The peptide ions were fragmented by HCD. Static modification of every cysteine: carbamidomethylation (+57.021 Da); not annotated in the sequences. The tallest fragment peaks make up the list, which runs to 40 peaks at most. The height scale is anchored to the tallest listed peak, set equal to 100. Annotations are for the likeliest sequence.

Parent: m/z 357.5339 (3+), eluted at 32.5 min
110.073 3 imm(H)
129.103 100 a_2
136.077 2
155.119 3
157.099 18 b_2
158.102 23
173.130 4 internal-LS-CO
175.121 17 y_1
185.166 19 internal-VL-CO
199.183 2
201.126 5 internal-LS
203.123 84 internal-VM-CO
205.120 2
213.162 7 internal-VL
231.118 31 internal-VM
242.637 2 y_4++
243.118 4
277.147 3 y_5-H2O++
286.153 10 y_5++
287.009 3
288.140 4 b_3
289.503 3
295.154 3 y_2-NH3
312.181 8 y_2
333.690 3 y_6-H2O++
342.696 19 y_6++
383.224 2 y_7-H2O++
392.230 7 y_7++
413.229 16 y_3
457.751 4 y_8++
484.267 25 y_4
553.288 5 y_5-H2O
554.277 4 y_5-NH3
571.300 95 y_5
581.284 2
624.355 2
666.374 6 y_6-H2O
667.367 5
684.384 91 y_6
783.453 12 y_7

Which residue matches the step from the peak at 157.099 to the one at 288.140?
That is a gap of 131.041, so it matches methionine (M) (residue mass 131.040).

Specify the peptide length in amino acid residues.
It contains 10 residues.

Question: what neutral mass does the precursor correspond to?
The expression (m/z − 1.00728) × 3 evaluates to 1069.580 Da.

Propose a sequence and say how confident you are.
GVMVLSATHR
Assignment confidence: 0.99
Close rivals: n/a

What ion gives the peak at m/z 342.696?
It is y_6++ at m/z 342.696: the last 6 residues (LSATHR), charge 2+.

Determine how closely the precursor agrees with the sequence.
The computed m/z is 357.5307; the error is therefore +9.0 ppm.

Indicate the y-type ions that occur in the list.
y1, y2, y3, y4, y5, y6, y7 and y8.

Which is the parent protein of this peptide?
5'-AMP-activated protein kinase subunit beta-1 (PRKAB1, Q9Y478), residues 247 to 256.